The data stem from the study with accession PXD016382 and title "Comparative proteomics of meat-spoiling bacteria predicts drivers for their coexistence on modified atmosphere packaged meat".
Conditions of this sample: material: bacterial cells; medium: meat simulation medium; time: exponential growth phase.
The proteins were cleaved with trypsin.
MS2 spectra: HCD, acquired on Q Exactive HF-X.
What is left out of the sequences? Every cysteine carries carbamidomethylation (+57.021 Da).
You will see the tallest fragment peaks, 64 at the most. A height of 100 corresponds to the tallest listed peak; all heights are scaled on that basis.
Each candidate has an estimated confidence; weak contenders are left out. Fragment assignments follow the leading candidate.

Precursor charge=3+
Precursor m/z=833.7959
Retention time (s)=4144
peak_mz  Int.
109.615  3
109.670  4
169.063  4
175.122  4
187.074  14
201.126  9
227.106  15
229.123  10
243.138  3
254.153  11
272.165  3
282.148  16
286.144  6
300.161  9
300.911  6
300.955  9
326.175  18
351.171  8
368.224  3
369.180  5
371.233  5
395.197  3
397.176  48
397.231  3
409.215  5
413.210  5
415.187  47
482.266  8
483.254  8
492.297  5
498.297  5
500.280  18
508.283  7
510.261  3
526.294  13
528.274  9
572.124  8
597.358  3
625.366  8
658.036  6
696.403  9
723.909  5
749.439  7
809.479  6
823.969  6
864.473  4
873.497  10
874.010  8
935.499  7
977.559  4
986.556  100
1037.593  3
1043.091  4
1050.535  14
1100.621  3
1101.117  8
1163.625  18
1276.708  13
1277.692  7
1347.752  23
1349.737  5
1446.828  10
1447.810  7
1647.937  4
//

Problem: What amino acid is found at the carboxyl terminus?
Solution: R (arginine).

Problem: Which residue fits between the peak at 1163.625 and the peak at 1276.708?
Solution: The distance between the peaks is 113.083, which fits the residue mass of leucine or isoleucine (L/I), 113.084.

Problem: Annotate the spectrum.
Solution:
175.122,y1 +R
492.297,y4 +GFL
749.439,y6 +KE
864.473,y7 +D
935.499,y8 +A
1050.535,y9 +D
1163.625,y10 +L
1276.708,y11 +I
1347.752,y12 +A
1446.828,y13 +V
723.909,y13 2+
823.969,y15 2+ +SL
873.497,y16 2+ +V
986.556,y18 2+ +PE
1043.091,y19 2+ +I
1100.621,y20 2+ +D
187.074,b2 +EG
300.161,b3 +I
415.187,b4 +D
528.274,b5 +I
977.559,y18-H2O 2+
169.063,b2-H2O
282.148,b3-H2O
397.176,b4-H2O
510.261,b5-H2O
272.165,a3
500.280,a5
201.126,internal SL
227.106,internal PE
229.123,internal ID
286.144,internal GID
326.175,internal DIP
371.233,internal SLVA
413.210,internal PEVS
526.294,internal PEVSL
625.366,internal PEVSLV
1101.117,y20 2+ isotope

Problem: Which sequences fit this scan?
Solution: EGIDIPEVSLVAILDADKEGFLR
ID confidence: 99%

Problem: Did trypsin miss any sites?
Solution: 1 missed, following K18.

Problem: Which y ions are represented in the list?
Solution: y1, y4, y6, y7, y8, y9, y10, y11, y12, y13, y15, y16, y18, y19 and y20.